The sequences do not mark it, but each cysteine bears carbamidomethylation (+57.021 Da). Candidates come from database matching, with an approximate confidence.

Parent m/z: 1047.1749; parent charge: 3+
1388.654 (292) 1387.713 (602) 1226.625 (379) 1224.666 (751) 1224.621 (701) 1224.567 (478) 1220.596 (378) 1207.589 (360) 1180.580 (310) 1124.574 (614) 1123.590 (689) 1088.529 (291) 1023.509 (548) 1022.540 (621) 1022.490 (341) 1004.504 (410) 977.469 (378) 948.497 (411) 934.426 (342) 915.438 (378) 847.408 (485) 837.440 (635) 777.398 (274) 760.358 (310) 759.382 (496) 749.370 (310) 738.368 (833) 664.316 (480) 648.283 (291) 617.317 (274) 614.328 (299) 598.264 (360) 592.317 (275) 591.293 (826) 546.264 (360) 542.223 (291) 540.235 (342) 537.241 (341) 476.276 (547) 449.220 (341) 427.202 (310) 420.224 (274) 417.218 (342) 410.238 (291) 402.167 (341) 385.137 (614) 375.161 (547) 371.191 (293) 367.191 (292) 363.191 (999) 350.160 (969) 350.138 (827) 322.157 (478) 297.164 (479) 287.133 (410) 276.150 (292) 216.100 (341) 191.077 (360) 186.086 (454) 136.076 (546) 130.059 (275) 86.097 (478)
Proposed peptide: YWVNTLSSSSLLTNADYTTGQVFDLSEK
Probability: 90%
Formula: C140H211N33O49
Mass error: -0.1 ppm
Share of listed intensity explained: 46%
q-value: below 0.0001
Protein's organism: Homo sapiens
Measured neutral mass: 3138.503 Da
Residues whose order the peaks leave open: Y1-V3, N4-T5, S7-Y17, G20-Q21, E27-K28
Fragment annotation:
- y_3, 363.191
- y_6, 738.368
- internal-ADY, 350.138
- y_5, 591.293
- y_11, 1224.621
- y_10, 1123.590
- y_7, 837.440
- y_9, 1022.540
- y_4, 476.276
- imm(Y), 136.076
- b_6-H2O, 759.382
- b_7-NH3, 847.408
- b_5, 664.316
- imm(L/I), 86.097
- a_2, 322.157
- y_9-H2O, 1004.504
- b_11-H2O, 1220.596
- y_11-NH3, 1207.589
- b_8-NH3, 934.426
- internal-TNAD, 402.167
- b_3, 449.220
- b_6-NH3, 760.358
- y_2, 276.150
- b_6, 777.398

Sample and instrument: Sample species: Homo sapiens. Conditions of this sample: material: induced pluripotent stem cells; strain: 32R1-P32. The protein sample was treated with trypsin for digestion. The measurements were made on TripleTOF 5600.